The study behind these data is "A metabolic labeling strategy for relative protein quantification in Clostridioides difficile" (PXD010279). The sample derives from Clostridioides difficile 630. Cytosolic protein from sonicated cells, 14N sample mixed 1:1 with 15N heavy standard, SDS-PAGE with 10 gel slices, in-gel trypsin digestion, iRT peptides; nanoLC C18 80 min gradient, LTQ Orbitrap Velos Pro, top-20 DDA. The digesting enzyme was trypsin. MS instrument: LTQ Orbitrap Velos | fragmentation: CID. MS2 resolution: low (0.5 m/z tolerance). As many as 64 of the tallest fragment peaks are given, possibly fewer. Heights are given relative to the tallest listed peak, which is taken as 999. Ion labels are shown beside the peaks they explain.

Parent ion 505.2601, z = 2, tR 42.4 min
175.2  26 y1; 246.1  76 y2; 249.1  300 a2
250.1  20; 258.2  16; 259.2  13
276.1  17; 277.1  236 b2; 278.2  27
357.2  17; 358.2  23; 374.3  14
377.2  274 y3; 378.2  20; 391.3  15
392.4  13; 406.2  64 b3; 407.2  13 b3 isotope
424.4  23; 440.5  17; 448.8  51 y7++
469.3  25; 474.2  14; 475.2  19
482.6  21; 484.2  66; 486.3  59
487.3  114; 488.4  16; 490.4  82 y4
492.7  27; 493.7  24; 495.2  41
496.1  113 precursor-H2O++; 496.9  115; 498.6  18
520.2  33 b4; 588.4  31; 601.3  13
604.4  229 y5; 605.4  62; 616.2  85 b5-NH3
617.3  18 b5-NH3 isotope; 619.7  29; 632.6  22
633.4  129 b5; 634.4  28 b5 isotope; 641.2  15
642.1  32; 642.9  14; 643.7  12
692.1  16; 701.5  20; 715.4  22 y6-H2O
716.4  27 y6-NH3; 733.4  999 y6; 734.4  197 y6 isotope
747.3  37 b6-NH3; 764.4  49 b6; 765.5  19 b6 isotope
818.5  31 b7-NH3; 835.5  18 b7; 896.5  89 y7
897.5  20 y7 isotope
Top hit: LYENIMAR
Assignment confidence: 99%
Mods: none | Chemical formula: C44H72N12O13S | Precursor mass error: -0.6 ppm | Bond coverage: 7 of 7 | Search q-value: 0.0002 | Protein match: Tagatose-6-phosphate kinase (fruK, Q185E1) | Protein positions: 144-151 | Observed mass: 1008.506 Da | Residues the ladder does not order: none